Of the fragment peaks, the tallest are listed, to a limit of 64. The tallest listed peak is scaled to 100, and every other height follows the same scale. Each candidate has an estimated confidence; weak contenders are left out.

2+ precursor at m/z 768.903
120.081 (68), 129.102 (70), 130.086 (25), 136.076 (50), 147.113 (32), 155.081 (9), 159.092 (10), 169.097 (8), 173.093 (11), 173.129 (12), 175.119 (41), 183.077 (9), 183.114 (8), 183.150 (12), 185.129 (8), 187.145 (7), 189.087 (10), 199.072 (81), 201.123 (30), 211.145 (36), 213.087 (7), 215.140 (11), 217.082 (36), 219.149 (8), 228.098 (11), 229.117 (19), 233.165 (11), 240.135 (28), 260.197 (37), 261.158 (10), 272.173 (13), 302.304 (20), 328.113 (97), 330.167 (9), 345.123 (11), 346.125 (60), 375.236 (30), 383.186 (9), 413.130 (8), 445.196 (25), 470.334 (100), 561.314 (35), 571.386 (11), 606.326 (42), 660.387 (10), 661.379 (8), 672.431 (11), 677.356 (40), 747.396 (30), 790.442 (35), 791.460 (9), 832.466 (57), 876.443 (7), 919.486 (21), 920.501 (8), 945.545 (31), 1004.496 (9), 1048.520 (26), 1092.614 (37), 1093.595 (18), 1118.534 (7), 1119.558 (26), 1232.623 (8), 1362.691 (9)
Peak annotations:
| m/z | ion |
|---|---|
| 147.113 | y(1) +K |
| 260.197 | y(2) +L |
| 470.334 | y(4) +PL |
| 571.386 | y(5) +T |
| 672.431 | y(6) +T |
| 832.466 | y(7) +C(+57.02) |
| 945.545 | y(8) +I |
| 1092.614 | y(9) +F |
| 217.082 | b(2) +DT |
| 346.125 | b(3) +E |
| 445.196 | b(4) +V |
| 129.102 | y(1)-H2O |
| 130.086 | y(1)-NH3 |
| 199.072 | b(2)-H2O |
| 328.113 | b(3)-H2O |
| 189.087 | a(2) |
| 183.150 | int(PL-CO) |
| 201.123 | int(EV-CO) |
| 211.145 | int(PL) |
| 229.117 | int(EV) |
| 233.165 | int(FI-CO) |
| 261.158 | int(FI) |
| 330.167 | int(TEV) |
| 120.081 | imm. F |
Candidate: DTEVFIC(+57.02)TTPLLK (99%)
Molecular formula: C69H113N15O22S
Bond coverage: 10 of 12
Source protein: 5'(3')-deoxyribonucleotidase, cytosolic type (Nt5c, Q9JM14)
Taxon: Mus musculus
Neutral mass: 1535.791 Da

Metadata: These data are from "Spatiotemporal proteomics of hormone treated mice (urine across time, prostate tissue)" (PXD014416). The sample analysed here came from Mus musculus. Conditions of this sample: material: prostate; treatment: untreated; time: 8 weeks. Digestion of the proteins employed trypsin. Mass spectrometer: Q Exactive. Fragmentation method: HCD.